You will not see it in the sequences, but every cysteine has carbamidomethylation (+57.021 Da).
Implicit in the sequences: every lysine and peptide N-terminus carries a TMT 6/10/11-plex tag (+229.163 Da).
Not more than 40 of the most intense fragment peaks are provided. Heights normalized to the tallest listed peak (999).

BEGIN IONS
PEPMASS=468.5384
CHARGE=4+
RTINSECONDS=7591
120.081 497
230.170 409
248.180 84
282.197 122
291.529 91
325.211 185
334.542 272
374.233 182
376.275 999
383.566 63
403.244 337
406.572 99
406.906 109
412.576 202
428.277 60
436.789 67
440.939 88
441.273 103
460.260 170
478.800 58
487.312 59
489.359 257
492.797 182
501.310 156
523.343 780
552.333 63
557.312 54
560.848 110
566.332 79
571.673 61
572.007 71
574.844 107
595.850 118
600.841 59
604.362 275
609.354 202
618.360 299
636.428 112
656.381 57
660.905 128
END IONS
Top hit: RKEEFSLFK (very strong)
PTMs: only the fixed ones | Calculated mass: 1870.1285 Da | Precursor error: -2.1 ppm | Matched intensity: 62% | Source protein: Metal transporter CNNM3 (CNNM3, Q8NE01) | Position in protein: 474-482 | Species: Homo sapiens | Observed mass: 1870.124 Da | Order not fixed by the main ion series: R1-E3
What each peak is: 376.28 y1 | 523.34 y2 | 120.08 immonium F | 230.17 whole tag | 618.36 b6^2+ | 334.54 b4^3+ | 609.35 b6-H2O^2+ | 412.58 b6^3+ | 492.80 b4-NH3^2+ | 501.31 b4^2+ | 636.43 y3 | 574.84 b5^2+ | 291.53 b3^3+ | 566.33 b5-NH3^2+ | 436.79 b3^2+ | 383.57 b5^3+ | 428.28 b3-NH3^2+

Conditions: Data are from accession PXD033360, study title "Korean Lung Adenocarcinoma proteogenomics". Source organism: Homo sapiens. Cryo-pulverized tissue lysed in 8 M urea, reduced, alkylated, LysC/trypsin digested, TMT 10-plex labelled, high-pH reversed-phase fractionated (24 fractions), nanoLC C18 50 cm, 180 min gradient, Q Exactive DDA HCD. Conditions of this sample: material: lung tissue; clinical group: never-smoker lung adenocarcinoma without EGFR or ALK alteration; extract: tryptic peptides, high-pH reversed-phase fraction, global proteome; fraction: 21. The protease here was trypsin. Acquired on Q Exactive with HCD.